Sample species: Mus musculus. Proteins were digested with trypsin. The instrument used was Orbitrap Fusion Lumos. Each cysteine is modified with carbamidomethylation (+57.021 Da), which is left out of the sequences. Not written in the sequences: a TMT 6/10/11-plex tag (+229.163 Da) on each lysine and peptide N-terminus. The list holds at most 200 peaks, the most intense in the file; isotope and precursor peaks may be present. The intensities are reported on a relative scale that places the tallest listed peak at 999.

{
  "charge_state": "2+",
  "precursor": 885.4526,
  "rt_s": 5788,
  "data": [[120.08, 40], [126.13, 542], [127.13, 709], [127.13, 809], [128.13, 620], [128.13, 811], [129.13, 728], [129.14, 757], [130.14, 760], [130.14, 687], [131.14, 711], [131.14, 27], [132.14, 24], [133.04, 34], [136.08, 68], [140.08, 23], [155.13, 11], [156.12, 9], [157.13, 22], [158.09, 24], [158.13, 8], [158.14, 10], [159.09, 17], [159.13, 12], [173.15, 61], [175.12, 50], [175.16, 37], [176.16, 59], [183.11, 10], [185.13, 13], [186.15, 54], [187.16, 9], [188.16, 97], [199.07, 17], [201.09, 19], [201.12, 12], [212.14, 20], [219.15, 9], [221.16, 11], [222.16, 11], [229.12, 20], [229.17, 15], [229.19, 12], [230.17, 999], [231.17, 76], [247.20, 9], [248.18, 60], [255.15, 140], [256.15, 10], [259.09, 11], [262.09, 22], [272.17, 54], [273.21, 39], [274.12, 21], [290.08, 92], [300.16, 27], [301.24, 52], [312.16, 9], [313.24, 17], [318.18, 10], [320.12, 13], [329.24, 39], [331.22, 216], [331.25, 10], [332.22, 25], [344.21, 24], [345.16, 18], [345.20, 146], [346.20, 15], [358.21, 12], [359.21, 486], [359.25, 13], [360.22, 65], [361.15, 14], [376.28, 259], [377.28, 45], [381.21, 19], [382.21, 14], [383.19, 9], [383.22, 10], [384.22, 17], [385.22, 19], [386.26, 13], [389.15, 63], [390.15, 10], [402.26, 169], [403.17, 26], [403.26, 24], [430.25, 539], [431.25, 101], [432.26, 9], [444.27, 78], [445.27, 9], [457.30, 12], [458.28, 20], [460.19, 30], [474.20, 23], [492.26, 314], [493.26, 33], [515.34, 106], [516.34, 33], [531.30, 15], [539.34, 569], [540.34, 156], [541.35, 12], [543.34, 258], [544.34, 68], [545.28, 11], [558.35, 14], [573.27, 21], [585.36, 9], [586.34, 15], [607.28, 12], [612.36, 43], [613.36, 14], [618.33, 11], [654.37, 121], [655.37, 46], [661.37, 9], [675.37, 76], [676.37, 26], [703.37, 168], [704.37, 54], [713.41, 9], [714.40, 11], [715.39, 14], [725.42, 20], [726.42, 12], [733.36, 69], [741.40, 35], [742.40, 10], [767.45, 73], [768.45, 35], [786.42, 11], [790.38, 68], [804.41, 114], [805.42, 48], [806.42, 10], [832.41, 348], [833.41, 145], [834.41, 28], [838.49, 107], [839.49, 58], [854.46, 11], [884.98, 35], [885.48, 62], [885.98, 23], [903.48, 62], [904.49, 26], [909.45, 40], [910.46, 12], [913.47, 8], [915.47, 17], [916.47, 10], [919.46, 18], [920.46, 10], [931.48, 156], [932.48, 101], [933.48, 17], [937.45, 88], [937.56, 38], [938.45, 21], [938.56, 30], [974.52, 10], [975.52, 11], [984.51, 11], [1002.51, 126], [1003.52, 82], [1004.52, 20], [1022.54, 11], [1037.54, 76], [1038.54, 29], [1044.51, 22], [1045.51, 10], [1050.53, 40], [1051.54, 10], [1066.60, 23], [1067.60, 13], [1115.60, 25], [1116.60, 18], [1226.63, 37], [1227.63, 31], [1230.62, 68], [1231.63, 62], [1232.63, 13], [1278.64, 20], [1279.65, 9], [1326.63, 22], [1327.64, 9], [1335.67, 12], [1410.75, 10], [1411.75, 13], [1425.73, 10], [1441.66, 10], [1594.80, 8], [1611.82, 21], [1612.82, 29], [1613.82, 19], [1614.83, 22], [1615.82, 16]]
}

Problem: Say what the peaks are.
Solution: [(230.17, "whole tag"), (128.13, "reporter ion"), (127.13, "reporter ion"), (130.14, "reporter ion"), (129.14, "reporter ion"), (129.13, "reporter ion"), (131.14, "reporter ion"), (127.13, "reporter ion"), (130.14, "reporter ion"), (128.13, "reporter ion"), (126.13, "reporter ion"), (492.26, "y4"), (255.15, "y2-NH3"), (937.45, "b7"), (444.27, "b2"), (231.17, "whole tag isotope"), (1037.54, "y9"), (733.36, "b5"), (790.38, "b6"), (136.08, "immonium Y"), (272.17, "y2"), (301.24, "a1"), (175.12, "y1"), (1050.53, "b8"), (120.08, "immonium F"), (909.45, "a7"), (329.24, "b1"), (493.26, "y4 isotope"), (1038.54, "y9 isotope"), (131.14, "reporter ion"), (158.09, "y1-NH3"), (132.14, "reporter ion isotope"), (1326.63, "y12"), (938.45, "b7 isotope"), (1278.64, "b10"), (531.30, "b3"), (607.28, "y5"), (1335.67, "b11"), (910.46, "a7 isotope"), (618.33, "b4"), (1022.54, "a8"), (1441.66, "y13"), (1051.54, "b8 isotope"), (256.15, "y2-NH3 isotope"), (1279.65, "b10 isotope"), (1327.64, "y12 isotope"), (445.27, "b2 isotope")]

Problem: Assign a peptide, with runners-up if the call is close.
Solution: VDSSN[+0.9840]GFLIDGYPR - probable, 95%

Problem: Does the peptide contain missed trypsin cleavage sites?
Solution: Zero.